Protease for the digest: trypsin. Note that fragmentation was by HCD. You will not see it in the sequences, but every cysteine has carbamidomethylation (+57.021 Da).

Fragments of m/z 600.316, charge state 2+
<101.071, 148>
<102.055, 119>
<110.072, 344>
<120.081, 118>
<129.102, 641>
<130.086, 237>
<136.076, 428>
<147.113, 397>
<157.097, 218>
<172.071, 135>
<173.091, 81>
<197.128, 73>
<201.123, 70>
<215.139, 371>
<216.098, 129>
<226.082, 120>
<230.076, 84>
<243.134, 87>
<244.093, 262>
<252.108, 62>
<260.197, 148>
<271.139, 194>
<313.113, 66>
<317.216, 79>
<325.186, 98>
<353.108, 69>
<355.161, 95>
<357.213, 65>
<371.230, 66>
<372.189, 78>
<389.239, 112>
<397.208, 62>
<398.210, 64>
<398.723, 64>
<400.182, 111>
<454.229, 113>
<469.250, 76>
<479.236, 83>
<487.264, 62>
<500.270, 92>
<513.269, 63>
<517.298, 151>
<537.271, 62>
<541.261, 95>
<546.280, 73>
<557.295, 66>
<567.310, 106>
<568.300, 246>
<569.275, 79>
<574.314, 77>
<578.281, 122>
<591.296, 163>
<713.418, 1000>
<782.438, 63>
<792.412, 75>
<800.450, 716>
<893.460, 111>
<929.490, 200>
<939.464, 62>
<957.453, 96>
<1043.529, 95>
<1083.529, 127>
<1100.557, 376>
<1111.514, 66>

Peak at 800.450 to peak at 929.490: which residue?
With a residue mass of 129.043, glutamate (E) matches the gap of 129.040.

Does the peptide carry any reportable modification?
No modification to report.

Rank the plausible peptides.
VGNESPVQELK [99%]

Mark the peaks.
{"101.07": "imm Q", "102.06": "imm E", "129.10": "a(2)", "130.09": "y(1)-NH3", "147.11": "y(1)", "157.10": "b(2)", "172.07": "int(GN)", "197.13": "int(PV)", "215.14": "int(EL-CO)", "216.10": "int(NE-CO)", "226.08": "int(NE-H2O)", "243.13": "int(EL)", "244.09": "int(NE)", "260.20": "y(2)", "271.14": "b(3)", "325.19": "int(PVQ)", "357.21": "y(6) 2+", "371.23": "y(3)-H2O", "372.19": "a(4)", "389.24": "y(3)", "400.18": "b(4)", "454.23": "int(PVQE)", "500.27": "y(4)-NH3", "513.27": "y(9)-H2O 2+", "517.30": "y(4)", "567.31": "int(PVQEL)", "713.42": "y(6)", "782.44": "y(7)-H2O", "800.45": "y(7)", "929.49": "y(8)", "1043.53": "y(9)", "1083.53": "y(10)-NH3", "1100.56": "y(10)"}

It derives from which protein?
WD repeat-containing protein 44 (WDR44, Q5JSH3), residues 46 to 56.

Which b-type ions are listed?
b2, b3 and b4.

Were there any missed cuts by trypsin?
Missed sites: 0.